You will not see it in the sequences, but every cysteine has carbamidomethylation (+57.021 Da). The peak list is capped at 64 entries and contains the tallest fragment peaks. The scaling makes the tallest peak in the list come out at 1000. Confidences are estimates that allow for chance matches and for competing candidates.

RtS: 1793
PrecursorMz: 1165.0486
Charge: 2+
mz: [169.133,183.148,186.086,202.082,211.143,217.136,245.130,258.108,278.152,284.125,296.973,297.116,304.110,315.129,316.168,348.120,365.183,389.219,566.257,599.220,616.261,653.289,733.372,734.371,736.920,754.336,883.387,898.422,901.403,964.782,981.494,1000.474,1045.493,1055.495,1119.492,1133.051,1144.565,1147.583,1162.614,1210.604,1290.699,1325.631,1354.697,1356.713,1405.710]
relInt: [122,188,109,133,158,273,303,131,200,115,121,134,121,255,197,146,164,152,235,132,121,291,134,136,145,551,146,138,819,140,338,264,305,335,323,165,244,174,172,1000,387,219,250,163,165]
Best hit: IMAEGQETDPIVFTSNSSM[+15.9949]KK
Match confidence: fairly confident, 90%
Modified residues: oxidation on M19
Molecular formula: C98H161N25O36S2
Precursor error: -6.5 ppm
Intensity explained: 25%
Bonds covered: 6 of 20
Species: Flavobacterium johnsoniae
Measured neutral mass: 2328.083 Da
Stretches of unproven order: I1-M2, E4-D9, P10-I11, T14-K21
Matched peaks:
y8 898.422
y9 1045.493
y10 1144.565
y12 1354.697
b2 245.130
b3 316.168
y9-CH4SO 981.494
y12-CH4SO 1290.699
a2 217.136
precursor-CH4SO(2+) 1133.051

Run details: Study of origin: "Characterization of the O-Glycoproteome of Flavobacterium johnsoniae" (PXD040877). Sample species: Flavobacterium johnsoniae UW101. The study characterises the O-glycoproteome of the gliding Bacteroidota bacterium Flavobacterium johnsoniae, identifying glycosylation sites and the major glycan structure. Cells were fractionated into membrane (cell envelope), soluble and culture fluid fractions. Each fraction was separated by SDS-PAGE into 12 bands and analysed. Sample conditions: strain: UW101; material: soluble fraction; extract: SDS-PAGE gel bands, trypsin digest. Digestion enzyme: trypsin. The mass spectrometer was Orbitrap Fusion Lumos.